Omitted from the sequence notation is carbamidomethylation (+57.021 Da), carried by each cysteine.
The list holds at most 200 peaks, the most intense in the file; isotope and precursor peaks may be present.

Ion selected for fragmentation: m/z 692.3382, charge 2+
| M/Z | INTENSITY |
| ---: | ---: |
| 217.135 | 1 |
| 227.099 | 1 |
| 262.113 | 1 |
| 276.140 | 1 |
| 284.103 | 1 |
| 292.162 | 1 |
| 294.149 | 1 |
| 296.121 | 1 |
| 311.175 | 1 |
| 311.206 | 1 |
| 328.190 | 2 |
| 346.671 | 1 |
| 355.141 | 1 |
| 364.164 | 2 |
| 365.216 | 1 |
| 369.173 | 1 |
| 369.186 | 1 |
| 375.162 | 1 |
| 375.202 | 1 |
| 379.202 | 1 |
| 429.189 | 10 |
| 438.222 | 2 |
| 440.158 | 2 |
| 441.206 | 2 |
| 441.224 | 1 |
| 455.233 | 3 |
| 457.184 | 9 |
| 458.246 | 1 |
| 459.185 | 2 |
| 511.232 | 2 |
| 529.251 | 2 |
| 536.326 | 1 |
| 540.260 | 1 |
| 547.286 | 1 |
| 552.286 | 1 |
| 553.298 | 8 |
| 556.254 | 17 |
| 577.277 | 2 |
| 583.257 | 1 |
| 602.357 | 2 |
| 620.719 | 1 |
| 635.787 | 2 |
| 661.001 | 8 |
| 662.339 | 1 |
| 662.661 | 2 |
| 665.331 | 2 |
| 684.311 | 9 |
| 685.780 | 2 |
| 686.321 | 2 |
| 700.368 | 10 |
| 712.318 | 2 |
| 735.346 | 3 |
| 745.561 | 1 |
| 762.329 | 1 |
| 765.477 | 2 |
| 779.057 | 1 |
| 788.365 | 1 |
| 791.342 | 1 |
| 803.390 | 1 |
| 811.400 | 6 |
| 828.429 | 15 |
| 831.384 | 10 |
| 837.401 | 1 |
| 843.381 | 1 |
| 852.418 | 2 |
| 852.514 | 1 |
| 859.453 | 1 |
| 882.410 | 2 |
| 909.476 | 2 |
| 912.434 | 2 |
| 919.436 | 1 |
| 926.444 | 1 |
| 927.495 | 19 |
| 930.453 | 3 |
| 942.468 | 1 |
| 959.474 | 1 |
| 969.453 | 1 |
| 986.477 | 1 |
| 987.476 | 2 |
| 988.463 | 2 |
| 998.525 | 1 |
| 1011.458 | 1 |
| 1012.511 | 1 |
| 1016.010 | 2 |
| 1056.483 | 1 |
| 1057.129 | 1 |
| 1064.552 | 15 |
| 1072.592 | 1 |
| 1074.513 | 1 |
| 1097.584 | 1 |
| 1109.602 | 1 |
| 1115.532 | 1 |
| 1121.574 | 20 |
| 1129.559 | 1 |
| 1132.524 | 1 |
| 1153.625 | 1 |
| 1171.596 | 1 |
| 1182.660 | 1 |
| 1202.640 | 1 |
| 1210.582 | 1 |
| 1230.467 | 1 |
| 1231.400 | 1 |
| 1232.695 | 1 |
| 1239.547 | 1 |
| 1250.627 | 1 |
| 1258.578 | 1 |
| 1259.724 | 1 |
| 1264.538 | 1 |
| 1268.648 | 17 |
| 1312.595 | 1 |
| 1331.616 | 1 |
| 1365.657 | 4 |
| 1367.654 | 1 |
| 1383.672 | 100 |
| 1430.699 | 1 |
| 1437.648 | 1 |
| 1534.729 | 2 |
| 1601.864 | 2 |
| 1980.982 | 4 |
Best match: DFGHVQFVGSYK (0.99)
Elemental formula: C65H90N16O18 | Monoisotopic mass: 1382.6619 Da | Precursor mass error: -0.0 ppm | Intensity explained: 70% | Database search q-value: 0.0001 | From protein: EGF-like repeat and discoidin I-like domain-containing protein 3 (EDIL3, O43854)
Peak identities: internal VQF 375.202 | y3-H2O 379.202 | a4 429.189 | internal FGHV 441.224 | b4 457.184 | b10-NH3++ 529.251 | y10-H2O++ 552.286 | y5 553.298 | b5 556.254 | b6 684.311 | y6 700.368 | a7 803.390 | y7-NH3 811.400 | y7 828.429 | b7 831.384 | y8-H2O 909.476 | b8-H2O 912.434 | y8 927.495 | b8 930.453 | a9 959.474 | b9-H2O 969.453 | b9 987.476 | b10-H2O 1056.483 | y9 1064.552 | b10 1074.513 | y10 1121.574 | y11-H2O 1250.627 | y11 1268.648 | prec 1383.672

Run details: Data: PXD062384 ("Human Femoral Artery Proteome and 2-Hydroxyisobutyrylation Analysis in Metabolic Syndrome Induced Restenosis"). This sample is of Homo sapiens origin. Protein cleavage by trypsin. Which instrument? timsTOF Pro. Fragment m/z values are singly charged equivalents where a charge could be assigned, and as recorded otherwise.